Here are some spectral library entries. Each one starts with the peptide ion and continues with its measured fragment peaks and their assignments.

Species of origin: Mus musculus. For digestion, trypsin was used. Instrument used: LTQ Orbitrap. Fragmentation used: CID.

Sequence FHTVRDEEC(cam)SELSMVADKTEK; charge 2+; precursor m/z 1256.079
1183.022: 1000 <b20++>
1192.027: 903
1238.063: 767
756.377: 583 <b6>
505.297: 445 <y4>
1014.461: 409 <b8>
1820.785: 396 <b15>
1390.564: 382 <b11>
1174.016: 372 <b20-H2O++>
1503.647: 323 <b12>
1008.500: 240 <y9>
1721.716: 235 <b14>
1100.490: 227
885.419: 210 <b7>
1118.501: 203 <b19++>
1755.769: 203 <y15>
487.287: 200 <y4-H2O>
1121.583: 190 <y10>
1891.821: 187 <b16>
691.361: 174 <y6>
1003.930: 168 <b17++>
1737.758: 148 <y15-H2O>
1497.688: 138 <y13>
1572.669: 137 <b13-H2O>
1114.011: 124 <y19++>
1067.977: 123 <b18++>
1988.836: 120 <b17-H2O>
1226.057: 117
620.323: 115 <y5>
786.839: 112 <b13-H2O++>
1109.493: 111 <b19-H2O++>
1626.727: 110 <y14>
790.430: 101 <y7>
910.897: 100 <b15++>
641.350: 100 <b5>
1225.056: 95
1201.563: 90
673.350: 89 <y6-H2O>
1792.792: 87 <a15>
1083.481: 82
1210.572: 81
1105.004: 79 <y19-H2O++>
1234.061: 77
1229.059: 69
377.203: 68 <y3>
852.357: 64 <b14-H2O++>
946.415: 64 <b16++>
1590.678: 63 <b13>
921.469: 61 <y8>
659.361: 60
990.489: 60 <y9-H2O>
1247.068: 57 <parent-H2O++>
1165.511: 57
545.255: 55
1337.653: 54 <y12>
1059.475: 53
393.373: 53
1870.794: 52 <y16>
1087.484: 52
1103.573: 52 <y10-H2O>
1608.718: 51 <y14-H2O>
795.845: 51 <b13++>
973.462: 50
1091.484: 47
Confidence: very strong, 98%